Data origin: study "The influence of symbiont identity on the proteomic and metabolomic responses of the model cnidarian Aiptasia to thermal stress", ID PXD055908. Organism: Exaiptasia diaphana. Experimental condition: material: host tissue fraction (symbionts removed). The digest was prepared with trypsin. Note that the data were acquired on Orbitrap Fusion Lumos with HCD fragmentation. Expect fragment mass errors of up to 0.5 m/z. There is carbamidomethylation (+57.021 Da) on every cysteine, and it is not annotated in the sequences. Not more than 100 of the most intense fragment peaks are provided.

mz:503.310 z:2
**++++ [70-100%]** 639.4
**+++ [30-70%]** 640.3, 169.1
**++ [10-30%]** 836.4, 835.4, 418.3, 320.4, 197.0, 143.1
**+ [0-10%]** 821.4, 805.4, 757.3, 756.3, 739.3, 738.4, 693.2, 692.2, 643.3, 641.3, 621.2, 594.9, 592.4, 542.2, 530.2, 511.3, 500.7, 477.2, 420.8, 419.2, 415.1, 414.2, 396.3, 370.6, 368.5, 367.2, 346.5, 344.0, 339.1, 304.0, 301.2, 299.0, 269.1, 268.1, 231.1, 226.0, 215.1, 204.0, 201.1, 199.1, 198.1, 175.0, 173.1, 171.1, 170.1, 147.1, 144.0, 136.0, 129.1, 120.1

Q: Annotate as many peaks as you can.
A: 301.2 [y3], 414.2 [y4], 639.4 [y6], 320.4 [y6^2], 738.4 [y7], 835.4 [y8], 418.3 [y8^2], 171.1 [b2], 268.1 [b3], 129.1 [y1-H2O], 143.1 [a2], 339.1 [a4], 415.1 [y4 13C], 640.3 [y6 13C], 739.3 [y7 13C], 836.4 [y8 13C]

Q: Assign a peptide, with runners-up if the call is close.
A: {"GLPVPQLGPK": "99%"}

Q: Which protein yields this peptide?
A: Calponin-homology (CH) domain-containing protein (A0A913YDV9), residues 135 to 144; number of other genes with the same peptide: 1.